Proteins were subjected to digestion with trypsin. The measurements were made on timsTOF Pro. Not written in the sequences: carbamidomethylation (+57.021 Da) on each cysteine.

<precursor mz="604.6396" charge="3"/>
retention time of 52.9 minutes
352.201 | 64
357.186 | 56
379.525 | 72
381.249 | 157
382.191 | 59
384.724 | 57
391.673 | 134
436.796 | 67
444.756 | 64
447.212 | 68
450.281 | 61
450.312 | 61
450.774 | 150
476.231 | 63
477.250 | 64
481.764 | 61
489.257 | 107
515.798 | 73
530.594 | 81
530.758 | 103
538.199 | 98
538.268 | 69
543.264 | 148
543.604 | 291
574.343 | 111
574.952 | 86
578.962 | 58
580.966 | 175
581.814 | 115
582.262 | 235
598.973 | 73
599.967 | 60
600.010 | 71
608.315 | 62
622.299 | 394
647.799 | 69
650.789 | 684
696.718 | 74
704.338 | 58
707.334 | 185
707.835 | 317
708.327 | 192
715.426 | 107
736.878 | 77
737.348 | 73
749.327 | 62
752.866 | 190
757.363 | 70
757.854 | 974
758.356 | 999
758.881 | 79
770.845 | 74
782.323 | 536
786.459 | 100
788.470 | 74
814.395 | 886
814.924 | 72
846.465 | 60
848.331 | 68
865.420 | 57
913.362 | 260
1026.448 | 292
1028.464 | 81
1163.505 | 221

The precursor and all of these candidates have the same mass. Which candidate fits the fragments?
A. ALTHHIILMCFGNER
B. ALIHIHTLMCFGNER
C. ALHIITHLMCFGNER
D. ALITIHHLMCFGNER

The answer is D. Count of matched b and y ions: 9 for A, 10 for B, 11 for C and 14 for D.

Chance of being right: 99%
Peaks accounted for: 758.356: y12++ isotope; 757.854: y12++; 814.395: y13++; 650.789: y10++; 782.323: y6+; 622.299: y5+; 707.835: y11++ isotope; 1026.448: y8+; 913.362: y7+; 582.262: y9++; 1163.505: y9+; 707.334: y11++; 580.966: y14+++; 381.249: b4-H2O+; 543.264: y13+++; 391.673: y6++; 489.257: internal-TIHH; 786.459: b7+; 598.973: precursor-NH3+++; 515.798: b9++; 352.201: internal-TIH; 749.327: y12-NH3++; 450.281: b8++; 382.191: internal-HLM; 384.724: b7-H2O++